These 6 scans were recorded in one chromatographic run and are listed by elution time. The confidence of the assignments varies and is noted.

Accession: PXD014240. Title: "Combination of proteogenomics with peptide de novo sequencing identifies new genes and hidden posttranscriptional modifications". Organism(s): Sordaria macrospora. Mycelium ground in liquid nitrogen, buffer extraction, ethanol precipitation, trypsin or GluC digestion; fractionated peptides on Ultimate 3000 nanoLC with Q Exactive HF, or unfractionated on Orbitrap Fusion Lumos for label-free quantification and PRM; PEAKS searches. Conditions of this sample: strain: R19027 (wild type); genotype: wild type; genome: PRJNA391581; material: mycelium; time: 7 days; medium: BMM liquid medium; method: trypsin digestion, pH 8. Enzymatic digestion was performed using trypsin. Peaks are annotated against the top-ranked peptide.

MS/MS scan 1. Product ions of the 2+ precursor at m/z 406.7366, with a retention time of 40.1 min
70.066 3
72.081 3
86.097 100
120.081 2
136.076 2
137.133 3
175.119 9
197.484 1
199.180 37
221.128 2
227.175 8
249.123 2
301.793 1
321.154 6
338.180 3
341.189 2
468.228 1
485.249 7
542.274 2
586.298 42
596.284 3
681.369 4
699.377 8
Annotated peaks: no ion series assigned
Leading candidate: unidentified

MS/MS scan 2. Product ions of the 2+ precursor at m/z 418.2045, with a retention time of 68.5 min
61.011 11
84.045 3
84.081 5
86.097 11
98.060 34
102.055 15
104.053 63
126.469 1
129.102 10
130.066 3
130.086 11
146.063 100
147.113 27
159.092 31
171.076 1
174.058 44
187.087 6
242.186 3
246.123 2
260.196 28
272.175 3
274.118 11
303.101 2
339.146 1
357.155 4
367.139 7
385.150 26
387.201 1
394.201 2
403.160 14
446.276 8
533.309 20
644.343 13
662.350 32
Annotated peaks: no ion series assigned
Leading candidate: unknown

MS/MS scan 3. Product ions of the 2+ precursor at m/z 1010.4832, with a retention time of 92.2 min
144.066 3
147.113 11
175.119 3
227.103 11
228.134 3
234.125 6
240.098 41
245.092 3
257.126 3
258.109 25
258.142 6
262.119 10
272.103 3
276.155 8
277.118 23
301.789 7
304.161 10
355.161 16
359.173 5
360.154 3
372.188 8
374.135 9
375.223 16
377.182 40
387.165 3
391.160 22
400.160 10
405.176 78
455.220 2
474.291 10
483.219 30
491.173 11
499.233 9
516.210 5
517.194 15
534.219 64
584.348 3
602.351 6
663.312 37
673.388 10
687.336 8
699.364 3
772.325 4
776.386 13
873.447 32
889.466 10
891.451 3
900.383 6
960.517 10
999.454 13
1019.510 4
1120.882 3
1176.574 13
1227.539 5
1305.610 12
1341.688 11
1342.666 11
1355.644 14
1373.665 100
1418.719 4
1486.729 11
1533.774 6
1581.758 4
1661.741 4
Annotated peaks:
m/z 175.119: y1 +R
m/z 304.161: y2 +E
m/z 663.312: y5 +PFD
m/z 776.386: y6 +L
m/z 889.466: y7 +L
m/z 960.517: y8 +A
m/z 1176.574: y10 +SE
m/z 1305.610: y11 +E
m/z 1418.719: y12 +L
m/z 359.173: b3 +MNI
m/z 1227.539: b11-NH3
Leading candidate: MNIQDLESEALLPFDER 90%
Calculated monoisotopic mass: 2018.9619 Da
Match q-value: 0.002
Taxon: Sordaria macrospora

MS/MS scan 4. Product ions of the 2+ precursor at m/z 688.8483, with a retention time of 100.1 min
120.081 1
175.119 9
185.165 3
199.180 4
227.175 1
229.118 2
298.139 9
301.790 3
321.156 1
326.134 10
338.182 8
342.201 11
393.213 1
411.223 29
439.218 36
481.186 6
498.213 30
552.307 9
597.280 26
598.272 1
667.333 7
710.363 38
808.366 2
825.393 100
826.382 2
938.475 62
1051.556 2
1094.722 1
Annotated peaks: no ion series assigned
Leading candidate: no reliable match

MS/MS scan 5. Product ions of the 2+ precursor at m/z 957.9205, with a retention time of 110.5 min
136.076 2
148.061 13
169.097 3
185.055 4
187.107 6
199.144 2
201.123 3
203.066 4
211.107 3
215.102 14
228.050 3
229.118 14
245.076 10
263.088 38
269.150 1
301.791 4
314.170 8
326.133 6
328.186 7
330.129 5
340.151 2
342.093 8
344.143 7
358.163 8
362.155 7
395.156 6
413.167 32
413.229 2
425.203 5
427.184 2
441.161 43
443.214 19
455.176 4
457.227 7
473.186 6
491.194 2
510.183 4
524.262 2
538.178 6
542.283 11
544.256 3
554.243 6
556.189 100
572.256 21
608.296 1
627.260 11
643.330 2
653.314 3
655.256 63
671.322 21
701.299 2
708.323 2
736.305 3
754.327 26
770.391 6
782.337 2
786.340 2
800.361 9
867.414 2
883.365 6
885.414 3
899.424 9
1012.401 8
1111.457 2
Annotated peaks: no ion series assigned
Leading candidate: no confident match

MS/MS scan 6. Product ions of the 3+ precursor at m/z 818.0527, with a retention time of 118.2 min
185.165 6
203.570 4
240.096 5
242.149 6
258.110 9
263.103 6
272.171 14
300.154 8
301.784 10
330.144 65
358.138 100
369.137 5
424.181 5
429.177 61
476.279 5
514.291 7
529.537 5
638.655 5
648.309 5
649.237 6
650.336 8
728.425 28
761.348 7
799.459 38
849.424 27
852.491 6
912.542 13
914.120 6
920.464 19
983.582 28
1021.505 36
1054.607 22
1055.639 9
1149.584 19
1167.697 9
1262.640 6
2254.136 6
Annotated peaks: no ion series assigned
Leading candidate: no confident match